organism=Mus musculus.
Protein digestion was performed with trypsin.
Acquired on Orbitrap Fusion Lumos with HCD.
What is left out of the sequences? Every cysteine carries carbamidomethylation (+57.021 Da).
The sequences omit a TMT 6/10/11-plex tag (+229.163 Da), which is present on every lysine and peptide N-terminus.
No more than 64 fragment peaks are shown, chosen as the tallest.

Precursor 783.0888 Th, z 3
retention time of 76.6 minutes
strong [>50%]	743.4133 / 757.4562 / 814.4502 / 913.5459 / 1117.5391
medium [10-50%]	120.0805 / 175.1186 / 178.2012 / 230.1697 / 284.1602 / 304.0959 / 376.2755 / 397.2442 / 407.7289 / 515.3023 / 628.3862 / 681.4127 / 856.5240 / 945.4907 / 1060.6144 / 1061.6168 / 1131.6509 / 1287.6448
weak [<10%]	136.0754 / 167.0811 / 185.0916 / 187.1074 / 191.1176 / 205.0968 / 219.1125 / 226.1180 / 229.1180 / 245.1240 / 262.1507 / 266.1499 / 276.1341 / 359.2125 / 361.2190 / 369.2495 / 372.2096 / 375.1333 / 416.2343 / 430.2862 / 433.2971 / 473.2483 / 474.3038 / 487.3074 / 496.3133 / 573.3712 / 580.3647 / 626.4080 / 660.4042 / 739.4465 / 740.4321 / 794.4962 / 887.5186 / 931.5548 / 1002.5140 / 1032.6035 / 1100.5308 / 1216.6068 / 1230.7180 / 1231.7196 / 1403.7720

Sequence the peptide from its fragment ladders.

The precursor has m/z 783.0888 and charge 3+, which gives a neutral mass of 2346.245 Da.

y ladder as read from the C-terminus, with water plus a proton (19.018) as the base:
y1 175.1186: +156.1008 = R
y2 262.1507: +87.0321 = S
y3 361.2190: +99.0683 = V
y4 474.3038: +113.0848 = L/I
y5 573.3712: +99.0674 = V
y6 660.4042: +87.0330 = S
y7 757.4562: +97.0520 = P
y8 856.5240: +99.0678 = V
y9 913.5459: +57.0219 = G
y10 1060.6144: +147.0685 = F
y11 1131.6509: +71.0365 = A
y12 1230.7180: +99.0671 = V
From the end of the y ladder to the whole peptide (MH+): 1116.53 = an unread stretch

From the N-terminus, the b series, with one proton (1.007) as its origin:
b1 359.2125: +358.2052 = E with the terminal +229.16
b2 416.2343: +57.0218 = G
b3 515.3023: +99.0680 = V
b4 628.3862: +113.0839 = L/I
b5 743.4133: +115.0271 = D
b6 814.4502: +71.0369 = A
b7 945.4907: +131.0405 = M
b8 1002.5140: +57.0233 = G
b9 1117.5391: +115.0251 = D
b10 1216.6068: +99.0677 = V
b11 1287.6448: +71.0380 = A

matched_peptide = EGVLDAMGDVAFGVPSVIVSR; calculated_mass = 2346.246 Da. Telling L from I takes more than these masses.

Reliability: firm, 99%
What each peak is: 814.4502 b6; 1117.5391 b9; 757.4562 y7; 743.4133 b5; 913.5459 y9; 1061.6168 y10 isotope; 1060.6144 y10; 1131.6509 y11; 515.3023 b3; 120.0805 Imm-F; 628.3862 b4; 304.0959 int MGD; 945.4907 b7; 284.1602 int VPS; 230.1697 cleaved tag; 1287.6448 b11; 397.2442 int PSVI; 856.5240 y8; 175.1186 y1; 487.3074 a3; 660.4042 y6; 1216.6068 b10; 1002.5140 b8; 266.1499 int VPS-H2O; 496.3133 int PSVIV; 185.0916 int PS; 474.3038 y4; 276.1341 int AFG; 573.3712 y5; 416.2343 b2; 262.1507 y2; 359.2125 b1; 739.4465 y7-H2O; 219.1125 int AF; 229.1180 int LD; 361.2190 y3; 740.4321 y7-NH3; 187.1074 int SV; 191.1176 int AF-CO; 167.0811 int PS-H2O; 375.1333 int DAMG; 1231.7196 y12 isotope; 245.1240 y2-NH3; 1230.7180 y12; 205.0968 int FG